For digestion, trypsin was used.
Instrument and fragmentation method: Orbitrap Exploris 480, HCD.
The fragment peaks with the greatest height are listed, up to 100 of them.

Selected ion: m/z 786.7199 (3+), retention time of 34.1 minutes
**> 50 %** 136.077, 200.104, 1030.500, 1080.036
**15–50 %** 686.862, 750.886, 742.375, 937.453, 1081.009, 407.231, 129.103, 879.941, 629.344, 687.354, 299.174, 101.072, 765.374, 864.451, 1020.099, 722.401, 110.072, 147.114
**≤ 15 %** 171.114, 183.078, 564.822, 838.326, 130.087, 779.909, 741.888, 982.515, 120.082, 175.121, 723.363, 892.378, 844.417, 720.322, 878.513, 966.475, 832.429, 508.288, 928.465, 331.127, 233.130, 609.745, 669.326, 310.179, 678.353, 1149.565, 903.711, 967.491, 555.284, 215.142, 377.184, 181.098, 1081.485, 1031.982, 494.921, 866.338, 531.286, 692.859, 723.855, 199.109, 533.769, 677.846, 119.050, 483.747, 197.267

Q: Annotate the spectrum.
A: 101.072 -> immonium Q | 175.121 -> y1 | 183.078 -> b2-NH3 | 200.104 -> b2 | 299.174 -> b3 | 377.184 -> y3 | 555.284 -> b10-NH3 2+ | 720.322 -> y6 | 723.363 -> y14 2+ | 779.909 -> y15 2+ | 844.417 -> y16 2+ | 879.941 -> y17 2+ | 892.378 -> y8 | 928.465 -> y18-H2O 2+ | 937.453 -> y18 2+ | 1030.500 -> y19 2+ | 1080.036 -> y20 2+

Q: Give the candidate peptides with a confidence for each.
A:
#1 AQVWDAELGRGGLIGDLDDSDR	99%

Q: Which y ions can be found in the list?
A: y1, y3, y6, y8, y14, y15, y16, y17, y18, y19 and y20.

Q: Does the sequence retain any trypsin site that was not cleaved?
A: Cleavage did not occur after R10; the total is 1.

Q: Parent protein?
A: Pyridine nucleotide-disulfide oxidoreductase (C3Y92_19830, A0A4P6HQF6, Solidesulfovibrio carbinolicus), residues 267 to 288.